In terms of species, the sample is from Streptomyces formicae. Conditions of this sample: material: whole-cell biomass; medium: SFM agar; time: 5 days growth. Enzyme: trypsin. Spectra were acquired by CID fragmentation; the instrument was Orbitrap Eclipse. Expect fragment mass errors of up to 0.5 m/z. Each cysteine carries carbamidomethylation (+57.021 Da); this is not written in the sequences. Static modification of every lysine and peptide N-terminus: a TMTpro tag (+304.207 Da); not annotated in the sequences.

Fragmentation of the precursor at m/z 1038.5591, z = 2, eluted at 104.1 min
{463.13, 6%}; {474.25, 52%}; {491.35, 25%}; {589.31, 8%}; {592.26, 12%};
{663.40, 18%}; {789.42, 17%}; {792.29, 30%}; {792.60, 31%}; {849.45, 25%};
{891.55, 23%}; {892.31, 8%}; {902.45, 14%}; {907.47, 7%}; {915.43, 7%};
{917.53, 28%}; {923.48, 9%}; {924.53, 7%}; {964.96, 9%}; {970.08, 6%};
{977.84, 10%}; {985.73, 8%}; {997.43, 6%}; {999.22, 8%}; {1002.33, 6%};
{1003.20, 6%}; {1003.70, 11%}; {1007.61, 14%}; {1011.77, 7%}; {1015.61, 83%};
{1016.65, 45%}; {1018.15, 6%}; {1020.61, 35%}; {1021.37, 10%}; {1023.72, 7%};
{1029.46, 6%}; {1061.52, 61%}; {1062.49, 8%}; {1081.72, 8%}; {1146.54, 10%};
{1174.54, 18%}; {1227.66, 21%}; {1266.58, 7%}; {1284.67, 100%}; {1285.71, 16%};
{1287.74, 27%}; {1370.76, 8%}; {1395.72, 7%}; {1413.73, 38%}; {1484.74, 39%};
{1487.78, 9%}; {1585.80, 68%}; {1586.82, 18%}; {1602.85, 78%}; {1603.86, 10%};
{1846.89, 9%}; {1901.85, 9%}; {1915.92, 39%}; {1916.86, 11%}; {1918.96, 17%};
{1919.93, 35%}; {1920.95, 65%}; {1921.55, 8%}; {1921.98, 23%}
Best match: WTAEGPDLLTVDWLR (firm)
PTMs: only the fixed ones
Error: +1.2 ppm
Explained intensity: 63%
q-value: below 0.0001
Neutral mass: 2075.104 Da
Annotation:
y3 474.25
b1 491.35
y4 589.31
b2 592.26
b3 663.40
y6 789.42
b4 792.60
b5 849.45
y7 902.45
y8 1015.61
y8 13C 1016.65
precursor-H2O++ 1029.46
b7 1061.52
b7 13C 1062.49
b8 1174.54
y10 1227.66
y11-H2O 1266.58
y11 1284.67
y11 13C 1285.71
b9 1287.74
b10-H2O 1370.76
y12-H2O 1395.72
y12 1413.73
y13 1484.74
b11 1487.78
y14 1585.80
y14 13C 1586.82
b12 1602.85
b12 13C 1603.86